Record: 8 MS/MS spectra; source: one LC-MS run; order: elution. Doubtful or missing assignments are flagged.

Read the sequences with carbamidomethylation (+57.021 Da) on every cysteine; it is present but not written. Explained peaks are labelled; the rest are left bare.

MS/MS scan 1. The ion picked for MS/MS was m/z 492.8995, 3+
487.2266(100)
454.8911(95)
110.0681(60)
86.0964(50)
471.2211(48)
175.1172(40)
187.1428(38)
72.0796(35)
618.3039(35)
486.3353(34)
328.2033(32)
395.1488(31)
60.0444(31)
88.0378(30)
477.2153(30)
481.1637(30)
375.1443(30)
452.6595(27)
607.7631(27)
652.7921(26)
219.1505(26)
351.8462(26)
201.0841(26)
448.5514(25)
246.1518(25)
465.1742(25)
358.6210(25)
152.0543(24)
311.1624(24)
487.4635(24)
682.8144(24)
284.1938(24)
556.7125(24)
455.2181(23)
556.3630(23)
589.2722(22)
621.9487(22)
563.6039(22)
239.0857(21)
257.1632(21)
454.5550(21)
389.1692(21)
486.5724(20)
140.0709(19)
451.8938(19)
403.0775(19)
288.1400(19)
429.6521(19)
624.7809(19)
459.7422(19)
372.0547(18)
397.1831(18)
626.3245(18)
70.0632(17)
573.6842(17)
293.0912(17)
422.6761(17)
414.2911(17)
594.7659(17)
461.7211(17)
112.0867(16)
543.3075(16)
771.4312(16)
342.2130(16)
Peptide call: none found

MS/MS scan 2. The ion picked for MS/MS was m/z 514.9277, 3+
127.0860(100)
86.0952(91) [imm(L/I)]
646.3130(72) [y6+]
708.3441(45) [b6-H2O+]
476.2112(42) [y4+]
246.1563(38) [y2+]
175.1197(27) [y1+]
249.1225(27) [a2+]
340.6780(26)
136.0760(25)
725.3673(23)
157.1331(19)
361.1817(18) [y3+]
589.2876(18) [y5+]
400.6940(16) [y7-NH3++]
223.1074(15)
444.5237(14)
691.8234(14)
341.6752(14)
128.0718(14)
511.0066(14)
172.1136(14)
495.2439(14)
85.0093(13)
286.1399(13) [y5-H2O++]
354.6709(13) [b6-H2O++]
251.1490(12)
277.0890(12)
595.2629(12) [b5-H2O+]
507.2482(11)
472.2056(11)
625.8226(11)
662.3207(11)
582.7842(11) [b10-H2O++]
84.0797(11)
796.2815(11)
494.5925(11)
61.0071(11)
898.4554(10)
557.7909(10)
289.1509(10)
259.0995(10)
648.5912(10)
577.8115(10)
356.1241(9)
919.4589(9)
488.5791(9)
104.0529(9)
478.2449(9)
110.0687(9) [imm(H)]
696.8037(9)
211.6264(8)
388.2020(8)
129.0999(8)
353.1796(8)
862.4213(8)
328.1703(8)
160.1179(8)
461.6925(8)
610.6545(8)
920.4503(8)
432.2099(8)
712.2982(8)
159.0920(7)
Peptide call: EFAHQLK(carb)GLDDAR
ID confidence: 0.90
Intensity explained: 41%
Bonds covered: 6 of 12
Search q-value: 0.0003
Species: Haloferax mediterranei

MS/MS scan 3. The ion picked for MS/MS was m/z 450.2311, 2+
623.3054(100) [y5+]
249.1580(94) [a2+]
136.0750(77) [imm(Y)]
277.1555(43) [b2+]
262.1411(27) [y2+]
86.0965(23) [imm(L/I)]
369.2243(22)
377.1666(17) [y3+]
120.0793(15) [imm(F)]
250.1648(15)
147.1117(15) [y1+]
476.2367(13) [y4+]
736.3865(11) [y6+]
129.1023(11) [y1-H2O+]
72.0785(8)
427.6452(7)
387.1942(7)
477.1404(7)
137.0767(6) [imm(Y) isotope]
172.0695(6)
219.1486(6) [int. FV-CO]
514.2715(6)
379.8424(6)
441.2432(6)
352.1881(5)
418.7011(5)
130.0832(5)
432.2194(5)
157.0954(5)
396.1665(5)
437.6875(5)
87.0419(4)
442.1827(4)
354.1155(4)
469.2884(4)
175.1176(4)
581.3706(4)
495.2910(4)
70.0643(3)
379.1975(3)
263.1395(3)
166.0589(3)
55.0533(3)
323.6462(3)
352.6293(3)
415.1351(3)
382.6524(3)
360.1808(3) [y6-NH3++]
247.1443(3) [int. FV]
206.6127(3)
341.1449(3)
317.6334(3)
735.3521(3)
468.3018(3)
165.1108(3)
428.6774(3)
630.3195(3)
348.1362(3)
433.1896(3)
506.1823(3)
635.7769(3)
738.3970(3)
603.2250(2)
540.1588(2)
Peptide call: YLFVN(deam)DK
ID confidence: 0.99
Intensity explained: 67%
Bonds covered: 6 of 6
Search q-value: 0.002
Species: Haloferax mediterranei

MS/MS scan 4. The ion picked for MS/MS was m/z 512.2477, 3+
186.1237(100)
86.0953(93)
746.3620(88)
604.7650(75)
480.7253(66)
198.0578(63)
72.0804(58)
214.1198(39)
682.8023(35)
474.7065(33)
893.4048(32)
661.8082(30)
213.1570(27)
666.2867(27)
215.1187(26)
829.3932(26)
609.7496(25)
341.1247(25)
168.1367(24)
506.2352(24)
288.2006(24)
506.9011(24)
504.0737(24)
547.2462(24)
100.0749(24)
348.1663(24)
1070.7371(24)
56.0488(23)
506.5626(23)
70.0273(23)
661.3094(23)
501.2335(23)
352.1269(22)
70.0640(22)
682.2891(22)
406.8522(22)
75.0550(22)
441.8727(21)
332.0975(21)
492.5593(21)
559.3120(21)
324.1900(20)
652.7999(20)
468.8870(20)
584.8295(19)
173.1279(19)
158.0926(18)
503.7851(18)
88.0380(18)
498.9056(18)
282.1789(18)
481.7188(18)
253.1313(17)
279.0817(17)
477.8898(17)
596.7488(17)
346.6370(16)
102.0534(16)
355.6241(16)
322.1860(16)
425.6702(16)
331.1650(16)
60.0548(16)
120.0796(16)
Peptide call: none found

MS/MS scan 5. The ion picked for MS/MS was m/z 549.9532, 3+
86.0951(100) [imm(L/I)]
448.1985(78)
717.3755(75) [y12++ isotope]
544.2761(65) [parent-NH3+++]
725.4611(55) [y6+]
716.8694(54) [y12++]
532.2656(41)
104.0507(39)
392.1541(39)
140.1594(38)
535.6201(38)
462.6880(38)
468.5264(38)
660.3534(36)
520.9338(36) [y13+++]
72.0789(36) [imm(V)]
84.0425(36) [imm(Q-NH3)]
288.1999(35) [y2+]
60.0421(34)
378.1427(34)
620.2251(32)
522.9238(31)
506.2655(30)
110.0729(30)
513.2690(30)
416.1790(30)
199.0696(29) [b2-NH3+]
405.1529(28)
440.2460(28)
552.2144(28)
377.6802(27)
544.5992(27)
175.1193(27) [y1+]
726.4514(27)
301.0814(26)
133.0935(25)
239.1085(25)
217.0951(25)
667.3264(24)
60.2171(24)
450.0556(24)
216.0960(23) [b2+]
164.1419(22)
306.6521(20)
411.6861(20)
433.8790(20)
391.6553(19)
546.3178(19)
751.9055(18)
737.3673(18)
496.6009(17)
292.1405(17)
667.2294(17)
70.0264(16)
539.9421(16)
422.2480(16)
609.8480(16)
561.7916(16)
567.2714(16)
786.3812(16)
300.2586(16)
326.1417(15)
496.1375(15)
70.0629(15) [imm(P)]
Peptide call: SQDVENVIPIQVLR with a calcium ion in place of two protons (+37.947 Da); the site is not settled
ID confidence: 0.25

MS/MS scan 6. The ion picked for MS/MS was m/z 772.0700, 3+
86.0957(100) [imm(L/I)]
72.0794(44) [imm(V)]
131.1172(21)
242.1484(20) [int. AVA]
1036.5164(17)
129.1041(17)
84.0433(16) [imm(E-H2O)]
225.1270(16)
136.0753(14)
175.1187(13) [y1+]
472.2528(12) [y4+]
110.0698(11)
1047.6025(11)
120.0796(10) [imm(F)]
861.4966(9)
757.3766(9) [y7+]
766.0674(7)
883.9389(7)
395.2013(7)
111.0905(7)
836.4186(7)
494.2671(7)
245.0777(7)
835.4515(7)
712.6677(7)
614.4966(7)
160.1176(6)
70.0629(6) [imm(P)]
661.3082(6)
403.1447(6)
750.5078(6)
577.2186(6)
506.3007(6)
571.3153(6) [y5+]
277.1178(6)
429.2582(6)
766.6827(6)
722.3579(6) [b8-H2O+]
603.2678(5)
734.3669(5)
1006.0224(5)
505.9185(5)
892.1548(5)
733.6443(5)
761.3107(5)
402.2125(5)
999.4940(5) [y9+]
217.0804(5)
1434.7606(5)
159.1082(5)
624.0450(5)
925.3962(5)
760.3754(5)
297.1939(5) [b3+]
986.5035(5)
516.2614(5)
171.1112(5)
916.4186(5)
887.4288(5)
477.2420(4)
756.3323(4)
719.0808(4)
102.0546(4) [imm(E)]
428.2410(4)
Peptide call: KAPEAGADVLVFDLEDAVAPER via the M+2 peak
ID confidence: 0.50
Not ruled out: IQTDADVHGDTISVNLQALFR via the M+1 peak [0.25]
Another sequence also explains some of the peaks.

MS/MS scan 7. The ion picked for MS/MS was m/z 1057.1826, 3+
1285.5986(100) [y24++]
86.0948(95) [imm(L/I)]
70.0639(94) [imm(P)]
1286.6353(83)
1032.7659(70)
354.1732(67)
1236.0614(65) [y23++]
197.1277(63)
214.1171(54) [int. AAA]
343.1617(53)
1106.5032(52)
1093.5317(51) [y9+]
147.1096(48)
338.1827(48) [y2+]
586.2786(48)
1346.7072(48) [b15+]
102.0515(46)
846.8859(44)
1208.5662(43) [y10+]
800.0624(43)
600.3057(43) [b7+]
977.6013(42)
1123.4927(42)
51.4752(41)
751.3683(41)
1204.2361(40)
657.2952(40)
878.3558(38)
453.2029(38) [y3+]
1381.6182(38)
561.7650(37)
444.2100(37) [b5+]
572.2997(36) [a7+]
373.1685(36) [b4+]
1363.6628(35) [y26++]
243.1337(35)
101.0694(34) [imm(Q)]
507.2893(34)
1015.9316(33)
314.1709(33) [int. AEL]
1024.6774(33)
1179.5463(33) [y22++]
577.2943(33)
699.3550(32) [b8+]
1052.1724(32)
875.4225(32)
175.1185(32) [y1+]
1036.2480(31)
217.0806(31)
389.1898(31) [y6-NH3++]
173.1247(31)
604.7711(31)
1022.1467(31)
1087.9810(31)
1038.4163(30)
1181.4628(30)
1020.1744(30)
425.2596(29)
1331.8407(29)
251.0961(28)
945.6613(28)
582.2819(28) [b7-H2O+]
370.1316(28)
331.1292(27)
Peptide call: LSDGAGVVLLAADAAAQEMGVDPMAELVDYR with a sodium ion in place of a proton (+21.982 Da); the site is not settled
ID confidence: 0.40

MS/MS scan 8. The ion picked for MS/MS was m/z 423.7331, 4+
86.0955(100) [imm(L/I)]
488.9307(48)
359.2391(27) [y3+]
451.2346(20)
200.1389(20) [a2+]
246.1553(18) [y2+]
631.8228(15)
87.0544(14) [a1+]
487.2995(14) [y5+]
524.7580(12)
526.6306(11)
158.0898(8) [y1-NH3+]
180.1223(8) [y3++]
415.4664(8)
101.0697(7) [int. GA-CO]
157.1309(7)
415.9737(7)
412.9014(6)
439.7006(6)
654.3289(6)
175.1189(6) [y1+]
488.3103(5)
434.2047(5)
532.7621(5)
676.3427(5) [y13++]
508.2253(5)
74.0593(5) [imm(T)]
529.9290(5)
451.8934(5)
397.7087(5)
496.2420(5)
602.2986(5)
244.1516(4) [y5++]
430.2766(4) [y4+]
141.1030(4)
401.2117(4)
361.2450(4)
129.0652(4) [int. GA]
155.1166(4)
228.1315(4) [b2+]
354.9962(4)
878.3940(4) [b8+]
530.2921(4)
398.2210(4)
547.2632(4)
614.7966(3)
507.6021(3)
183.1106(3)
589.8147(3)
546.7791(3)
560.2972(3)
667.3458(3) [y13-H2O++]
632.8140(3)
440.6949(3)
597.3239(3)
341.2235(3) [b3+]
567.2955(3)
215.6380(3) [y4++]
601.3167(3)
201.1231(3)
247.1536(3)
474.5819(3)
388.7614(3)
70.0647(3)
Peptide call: NILDIAEAITLGALAR plus a potassium ion in place of a proton (+37.956 Da), site not determined
ID confidence: 0.90
Species: Haloferax mediterranei

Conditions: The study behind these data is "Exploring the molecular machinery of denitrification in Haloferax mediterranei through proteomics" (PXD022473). Material from Haloferax mediterranei ATCC 33500 was analysed. Proteins were cut into peptides with trypsin. Fragmentation: CID.